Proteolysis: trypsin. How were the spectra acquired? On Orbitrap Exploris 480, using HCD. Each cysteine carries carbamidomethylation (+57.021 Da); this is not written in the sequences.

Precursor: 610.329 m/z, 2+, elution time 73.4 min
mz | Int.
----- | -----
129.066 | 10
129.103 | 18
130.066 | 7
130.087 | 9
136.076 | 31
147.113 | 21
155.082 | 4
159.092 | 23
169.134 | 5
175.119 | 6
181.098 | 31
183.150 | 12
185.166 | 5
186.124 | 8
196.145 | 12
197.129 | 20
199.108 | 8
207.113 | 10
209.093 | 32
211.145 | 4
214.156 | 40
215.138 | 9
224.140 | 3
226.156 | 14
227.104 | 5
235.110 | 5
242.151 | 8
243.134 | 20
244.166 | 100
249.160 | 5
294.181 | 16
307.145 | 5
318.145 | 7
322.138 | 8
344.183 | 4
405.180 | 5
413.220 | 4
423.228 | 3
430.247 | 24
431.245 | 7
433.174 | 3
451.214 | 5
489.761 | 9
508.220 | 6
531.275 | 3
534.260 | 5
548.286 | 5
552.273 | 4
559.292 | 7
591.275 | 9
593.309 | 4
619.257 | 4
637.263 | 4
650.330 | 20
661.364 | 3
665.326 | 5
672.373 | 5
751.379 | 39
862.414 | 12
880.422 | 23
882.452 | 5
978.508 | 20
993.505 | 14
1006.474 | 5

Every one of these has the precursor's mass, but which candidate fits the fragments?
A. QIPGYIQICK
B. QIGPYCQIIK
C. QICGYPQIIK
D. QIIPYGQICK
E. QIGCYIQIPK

Best fit: A
Series b and y, matched ions: 9 for A, 6 for B, 4 for C, 7 for D and 5 for E.

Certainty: 99%
Peaks accounted for: 214.156 = a2 | 136.076 = imm(Y) | 147.113 = y1 | 978.508 = y8 | 129.103 = y1-H2O | 130.087 = y1-NH3 | 489.761 = y8²⁺ | 242.151 = b2 | 318.145 = int. PGY | 559.292 = b5 | 548.286 = y4 | 307.145 = y2 | 672.373 = b6 | 661.364 = y5 | 224.140 = b2-H2O